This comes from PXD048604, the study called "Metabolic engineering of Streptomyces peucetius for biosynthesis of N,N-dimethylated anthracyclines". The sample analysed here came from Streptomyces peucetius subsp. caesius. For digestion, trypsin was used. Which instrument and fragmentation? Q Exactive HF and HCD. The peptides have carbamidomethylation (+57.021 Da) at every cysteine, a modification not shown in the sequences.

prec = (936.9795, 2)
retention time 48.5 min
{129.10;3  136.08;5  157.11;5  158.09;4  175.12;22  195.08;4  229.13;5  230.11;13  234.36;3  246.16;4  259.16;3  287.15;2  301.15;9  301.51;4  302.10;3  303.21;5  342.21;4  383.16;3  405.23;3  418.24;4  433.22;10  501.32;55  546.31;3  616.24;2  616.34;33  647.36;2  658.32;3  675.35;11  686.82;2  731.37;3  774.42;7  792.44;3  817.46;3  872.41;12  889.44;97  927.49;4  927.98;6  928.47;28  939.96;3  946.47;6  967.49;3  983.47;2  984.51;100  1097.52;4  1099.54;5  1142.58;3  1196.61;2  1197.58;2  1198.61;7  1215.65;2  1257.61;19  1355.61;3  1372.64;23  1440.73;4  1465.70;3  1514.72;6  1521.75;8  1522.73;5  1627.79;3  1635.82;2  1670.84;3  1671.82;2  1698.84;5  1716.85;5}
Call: RFELEVDGPVDDAALAR
Match confidence: firm
Mods: none
Theoretical neutral mass: 1871.9377 Da
Precursor mass error: +3.6 ppm
Intensity explained: 84%
Cleavages seen: 13 of 16
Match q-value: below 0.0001
Protein: Phosphoribosylformylglycinamidine synthase subunit PurS (purS, A0ABY6I7Y1)
Position in protein: 42-58
Organism: Streptomyces peucetius
Neutral mass: 1871.944 Da
Assigned peaks: 157.11 -> y1-H2O; 158.09 -> y1-NH3; 175.12 -> y1; 229.13 -> y2-NH3; 246.16 -> y2; 287.15 -> b2-NH3; 302.10 -> internal-DDA; 342.21 -> y3-NH3; 405.23 -> a3; 433.22 -> b3; 501.32 -> y5; 546.31 -> b4; 616.34 -> y6; 658.32 -> b5-NH3; 675.35 -> b5; 686.82 -> b12^2; 731.37 -> y7; 774.42 -> b6; 872.41 -> b7-NH3; 889.44 -> b7; 927.49 -> y9; 927.98 -> parent-H2O^2; 928.47 -> parent-NH3^2; 946.47 -> b8; 967.49 -> y10-NH3; 984.51 -> y10; 1099.54 -> y11; 1142.58 -> b10; 1198.61 -> y12; 1257.61 -> b11; 1355.61 -> b12-NH3; 1372.64 -> b12; 1440.73 -> y14; 1514.72 -> b14; 1627.79 -> b15; 1670.84 -> a16; 1698.84 -> b16; 1716.85 -> y16